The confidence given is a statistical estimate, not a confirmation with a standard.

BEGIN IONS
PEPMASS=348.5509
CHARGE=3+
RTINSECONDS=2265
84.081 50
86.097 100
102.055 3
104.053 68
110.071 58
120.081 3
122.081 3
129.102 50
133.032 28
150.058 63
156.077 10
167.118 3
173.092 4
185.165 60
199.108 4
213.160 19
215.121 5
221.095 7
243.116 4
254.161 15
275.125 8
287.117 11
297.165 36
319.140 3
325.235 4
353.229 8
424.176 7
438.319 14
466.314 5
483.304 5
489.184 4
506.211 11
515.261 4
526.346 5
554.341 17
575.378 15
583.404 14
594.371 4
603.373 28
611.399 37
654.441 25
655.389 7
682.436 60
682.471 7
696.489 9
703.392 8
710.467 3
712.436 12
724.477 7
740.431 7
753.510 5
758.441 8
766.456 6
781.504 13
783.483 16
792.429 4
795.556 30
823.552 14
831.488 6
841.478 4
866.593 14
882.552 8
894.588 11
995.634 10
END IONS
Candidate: IVKGGRIVAM (confidence 0.99)
Modifications: none | Molecular formula: C46H86N14O11S | Calculated mass: 1042.6321 Da | Precursor error: -1.2 ppm | Share of listed intensity explained: 48% | From protein: Dihydropyrimidine dehydrogenase [NADP(+)] (DPYD, Q12882) | Species: Homo sapiens | Residues the ladder does not order: I1-V2, G4-R6
Interpreted peaks: imm. K-NH3 (84.081) | imm. L/I (86.097) | imm. M (104.053) | y1 (150.058) | a2 (185.165) | b2 (213.160) | y2 (221.095) | a6 (583.404) | b6-NH3 (594.371) | b6 (611.399) | a7 (696.489) | y7 (703.392) | b7 (724.477) | a8 (795.556) | b8 (823.552) | y8 (831.488) | a9 (866.593) | b9 (894.588)

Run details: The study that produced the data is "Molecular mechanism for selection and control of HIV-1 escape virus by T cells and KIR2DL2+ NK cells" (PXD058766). The study's record names Homo sapiens and Human immunodeficiency virus 1. Sample details: strain: CD4.221-C*12:02; material: B lymphoblastoid cells; treatment: HIV-1 NL4-3 PolV472A infection; genotype: virus Pol V472A mutant; time: 3 days post infection; extract: HLA class I peptides (W6/32 immunoprecipitation); fraction: even fraction pool. Digestion enzyme: none used. The spectra were recorded on Q Exactive HF.